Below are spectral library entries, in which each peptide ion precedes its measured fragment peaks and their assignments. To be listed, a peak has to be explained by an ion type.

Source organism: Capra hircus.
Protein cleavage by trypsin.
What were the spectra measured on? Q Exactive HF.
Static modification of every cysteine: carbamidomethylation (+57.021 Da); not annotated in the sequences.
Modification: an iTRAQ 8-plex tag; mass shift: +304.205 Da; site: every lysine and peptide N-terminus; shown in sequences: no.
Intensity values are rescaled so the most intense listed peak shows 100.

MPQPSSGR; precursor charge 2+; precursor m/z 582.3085
101.071	10	Q immonium
112.087	9	R-NH3 immonium
158.092	13	y1-NH3
175.119	37	y1
226.119	31	internal-PQ
408.254	15	a1
436.249	39	b1
486.229	29	y5-NH3
503.256	38	y5
614.285	7	y6-NH3
711.340	9	y7-NH3
728.368	100	y7
758.417	21	b4
Confidence: highly likely

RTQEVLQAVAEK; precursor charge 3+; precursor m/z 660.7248
101.071	26	Q immonium
305.209	42	tag ion
410.233	100	b4^2
451.313	38	y1
459.767	59	b5^2
516.313	52	b6^2
580.341	78	b7^2
615.854	35	b8^2
651.393	34	y3
819.459	36	b4
918.528	29	b5
1031.612	28	b6
Confidence: almost certain

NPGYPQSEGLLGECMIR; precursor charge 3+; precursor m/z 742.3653
101.071	5	Q immonium
133.043	6	C(cam) immonium
136.076	41	Y immonium
155.081	5	internal-PG
175.119	25	y1
198.123	8	internal-PQ-CO
226.119	32	internal-PQ
271.176	5	y2-NH3
274.103	8	internal-SEG
288.203	6	y2
292.078	5	internal-CM
295.140	8	internal-PQS-H2O
313.151	12	internal-PQS
347.102	13	internal-GEC
391.257	6	a1
419.251	100	b1
442.195	5	internal-PQSE
499.214	6	internal-PQSEG
516.309	5	b2
573.327	41	b3
579.273	17	y4
736.388	54	b4
765.338	59	y6
878.422	31	y7
991.504	6	y8
1048.527	27	b7
1177.573	8	b8
1234.604	5	b9
1264.603	17	y11
1375.638	5	y12-NH3
1489.723	7	y13
Confidence: almost certain

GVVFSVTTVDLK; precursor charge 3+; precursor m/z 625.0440
173.128	14	internal-VT-CO
185.092	18	internal-TT-H2O
201.124	11	internal-VT
203.103	6	internal-TT
305.210	8	tag ion
362.230	31	b1
433.304	21	a2
451.314	49	y1
461.299	91	b2
532.372	9	a3
560.367	100	b3
564.400	28	y2
679.428	40	y3
707.436	38	b4
766.473	6	a5
776.457	56	b5-H2O
778.496	10	y4
794.467	40	b5
875.525	9	b6-H2O
879.543	7	y5
893.540	7	b6
Confidence: almost certain

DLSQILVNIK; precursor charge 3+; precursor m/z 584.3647
101.072	11	Q immonium
420.235	49	b1
451.315	67	y1
533.322	36	b2
564.401	14	y2
620.354	23	b3
678.443	27	y3
720.422	12	a4
730.401	20	b4-H2O
748.408	100	b4
861.498	45	b5
Confidence: almost certain

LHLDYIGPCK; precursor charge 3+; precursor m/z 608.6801
110.071	60	H immonium
127.087	12	internal-GP-CO
133.043	4	C(cam) immonium
136.076	21	Y immonium
155.082	5	internal-GP
251.150	4	internal-HL
258.091	4	internal-PC
278.180	48	b2^2
305.208	12	tag ion
334.722	7	b3^2
354.702	11	y3^2
366.177	9	internal-HLD
390.298	6	a1
392.235	100	b4^2
418.293	56	b1
451.315	18	y1
473.766	5	b5^2
527.357	8	a2
555.353	22	b2
611.344	17	y2
708.399	7	y3
765.419	15	y4
783.463	19	b4
918.533	4	a5
946.524	4	b5
Confidence: almost certain